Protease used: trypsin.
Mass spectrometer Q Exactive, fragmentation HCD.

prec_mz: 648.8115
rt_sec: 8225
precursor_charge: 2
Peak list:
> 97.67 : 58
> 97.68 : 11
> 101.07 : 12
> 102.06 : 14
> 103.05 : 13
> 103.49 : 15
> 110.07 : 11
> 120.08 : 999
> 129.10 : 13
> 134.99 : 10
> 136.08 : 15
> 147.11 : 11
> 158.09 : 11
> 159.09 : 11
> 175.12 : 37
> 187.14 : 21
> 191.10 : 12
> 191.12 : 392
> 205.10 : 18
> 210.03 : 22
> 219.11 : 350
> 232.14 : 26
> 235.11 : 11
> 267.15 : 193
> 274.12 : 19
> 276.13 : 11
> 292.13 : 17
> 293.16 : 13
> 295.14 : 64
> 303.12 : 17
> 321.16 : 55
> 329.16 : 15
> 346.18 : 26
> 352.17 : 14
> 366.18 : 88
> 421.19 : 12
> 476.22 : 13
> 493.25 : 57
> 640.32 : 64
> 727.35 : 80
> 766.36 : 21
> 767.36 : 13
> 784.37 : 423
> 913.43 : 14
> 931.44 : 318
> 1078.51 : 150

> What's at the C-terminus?
Residue: arginine (R).

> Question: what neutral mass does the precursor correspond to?
M = (m/z − 1.00728) × 2 = 1295.608 Da.

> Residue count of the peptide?
A total of 11 residues.

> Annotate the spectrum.
- 120.08: Imm-F
- 158.09: y1-NH3
- 175.12: y1
- 191.12: a2
- 205.10: int. FG
- 219.11: b2
- 232.14: y2
- 235.11: int. SF
- 267.15: int. FF-CO
- 274.12: int. FGS-H2O
- 292.13: int. FGS
- 295.14: int. FF
- 329.16: y3-NH3
- 346.18: y3
- 352.17: int. FFG
- 366.18: b3
- 476.22: y4-NH3
- 493.25: y4
- 640.32: y5
- 727.35: y6
- 766.36: y7-H2O
- 784.37: y7
- 913.43: y8-H2O
- 931.44: y8
- 1078.51: y9

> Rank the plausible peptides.
AFFFGSFFNGR
Match probability: 0.99

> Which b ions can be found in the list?
b2 and b3.

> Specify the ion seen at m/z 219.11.
m/z 219.11 is assigned as b2, that is, the first 2 residues (AF), charge 1+.